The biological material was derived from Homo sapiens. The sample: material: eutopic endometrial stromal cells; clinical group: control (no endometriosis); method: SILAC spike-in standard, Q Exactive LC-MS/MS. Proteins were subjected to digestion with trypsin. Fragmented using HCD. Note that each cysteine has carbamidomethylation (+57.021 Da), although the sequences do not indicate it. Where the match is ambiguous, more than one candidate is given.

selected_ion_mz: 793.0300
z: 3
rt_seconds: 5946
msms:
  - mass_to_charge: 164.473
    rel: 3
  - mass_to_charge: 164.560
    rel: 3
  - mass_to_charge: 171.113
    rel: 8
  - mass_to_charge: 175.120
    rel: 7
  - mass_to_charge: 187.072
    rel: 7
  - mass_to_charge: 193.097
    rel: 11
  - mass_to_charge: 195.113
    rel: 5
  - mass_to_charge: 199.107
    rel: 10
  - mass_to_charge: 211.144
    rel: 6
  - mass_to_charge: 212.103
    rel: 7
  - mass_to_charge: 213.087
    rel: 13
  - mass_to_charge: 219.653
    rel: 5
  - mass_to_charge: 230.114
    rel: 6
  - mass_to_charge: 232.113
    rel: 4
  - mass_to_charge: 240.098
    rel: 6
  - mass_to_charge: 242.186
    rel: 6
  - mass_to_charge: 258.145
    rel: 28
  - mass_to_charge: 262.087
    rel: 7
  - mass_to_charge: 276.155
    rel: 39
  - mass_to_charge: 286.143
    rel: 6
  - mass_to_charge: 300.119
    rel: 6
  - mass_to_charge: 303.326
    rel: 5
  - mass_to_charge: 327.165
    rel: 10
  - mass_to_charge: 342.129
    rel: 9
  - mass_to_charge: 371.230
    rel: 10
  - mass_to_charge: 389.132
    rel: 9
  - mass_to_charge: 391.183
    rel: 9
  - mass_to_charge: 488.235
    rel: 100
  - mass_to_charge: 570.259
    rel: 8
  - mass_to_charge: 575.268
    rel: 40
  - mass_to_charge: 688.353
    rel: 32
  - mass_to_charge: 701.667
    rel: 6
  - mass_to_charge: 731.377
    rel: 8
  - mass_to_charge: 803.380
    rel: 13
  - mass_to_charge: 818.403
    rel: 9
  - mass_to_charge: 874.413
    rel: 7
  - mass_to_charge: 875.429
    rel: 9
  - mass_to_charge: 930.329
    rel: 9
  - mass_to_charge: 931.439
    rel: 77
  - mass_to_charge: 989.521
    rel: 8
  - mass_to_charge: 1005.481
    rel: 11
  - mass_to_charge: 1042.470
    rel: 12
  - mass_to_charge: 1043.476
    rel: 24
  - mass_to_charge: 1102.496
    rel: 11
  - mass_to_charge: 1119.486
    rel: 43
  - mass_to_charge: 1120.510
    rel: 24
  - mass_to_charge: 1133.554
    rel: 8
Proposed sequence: LKETCVSGEDPTQGADLSPDEK via the M+1 peak
Confidence in the match: 0.60
Lower-ranked matches: LKETCVSGEDPTQ(+0.98)GADLSPDEK, 0.30
Protein match: A-kinase anchor protein 12 (AKAP12, Q02952)
Species: Homo sapiens
Precursor neutral mass: 2376.068 Da (M+1 peak)
Fragment annotation (best match): 276.155 (y2); 391.183 (y3); 488.235 (y4); 575.268 (y5); 688.353 (y6); 803.380 (y7); 874.413 (y8); 931.439 (y9); 242.186 (b2); 371.230 (b3); 731.377 (b6); 818.403 (b7); 875.429 (b8); 1119.486 (b10); 258.145 (y2-H2O); 1042.470 (y10-NH3); 171.113 (internal PT-CO); 187.072 (internal GE); 199.107 (internal PT); 212.103 (internal TQ-H2O); 213.087 (internal DP); 230.114 (internal TQ); 262.087 (internal TC); 300.119 (internal SPD); 327.165 (internal PTQ); 342.129 (internal EDP); 389.132 (internal SGED); 1043.476 (y10-NH3 M+1)